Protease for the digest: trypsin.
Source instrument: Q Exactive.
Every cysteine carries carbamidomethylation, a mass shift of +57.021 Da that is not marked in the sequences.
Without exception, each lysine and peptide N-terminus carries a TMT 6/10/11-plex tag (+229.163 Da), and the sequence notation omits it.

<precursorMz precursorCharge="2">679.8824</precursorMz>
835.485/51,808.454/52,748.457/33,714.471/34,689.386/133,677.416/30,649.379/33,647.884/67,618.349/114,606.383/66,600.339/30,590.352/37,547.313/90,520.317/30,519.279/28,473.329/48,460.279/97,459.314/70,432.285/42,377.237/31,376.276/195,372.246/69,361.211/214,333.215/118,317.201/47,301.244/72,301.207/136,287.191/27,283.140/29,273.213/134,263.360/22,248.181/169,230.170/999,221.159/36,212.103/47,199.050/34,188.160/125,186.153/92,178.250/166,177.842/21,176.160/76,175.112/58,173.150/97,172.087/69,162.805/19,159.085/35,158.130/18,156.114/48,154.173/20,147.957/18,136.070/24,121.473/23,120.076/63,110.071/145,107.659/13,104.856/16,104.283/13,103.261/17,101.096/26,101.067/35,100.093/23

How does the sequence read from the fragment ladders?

Precursor: m/z 679.8824; charge: 2+; neutral mass: 1357.750 Da.

Reading from the N-terminal end, the b series starts at a proton (1.007):
b1 361.211: +360.204 = M with the terminal +229.16
b2 460.279: +99.068 = V
b3 547.313: +87.034 = S
b4 618.349: +71.036 = A
b5 689.386: +71.037 = A
What remains between the final b ion and the whole peptide (MH+, less water)? 651.36 = a gap, not read here

These singly charged ions give only part of the sequence: MVSAA{651.36}.

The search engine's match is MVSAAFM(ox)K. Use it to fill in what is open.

- FM(ox)K(tmt): calculated 651.362, observed 651.36
The whole peptide comes to 1357.750 Da, against 1357.750 measured.

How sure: 0.99
Ions assigned:
| m/z | ion |
|---|---|
| 230.170 | tag ion |
| 333.215 | a1 |
| 361.211 | b1 |
| 376.276 | y1 |
| 432.285 | a2 |
| 459.314 | y2-CH4SO |
| 460.279 | b2 |
| 547.313 | b3 |
| 590.352 | a4 |
| 600.339 | b4-H2O |
| 606.383 | y3-CH4SO |
| 618.349 | b4 |
| 647.884 | parent-CH4SO++ |
| 677.416 | y4-CH4SO |
| 689.386 | b5 |
| 748.457 | y5-CH4SO |
| 835.485 | y6-CH4SO |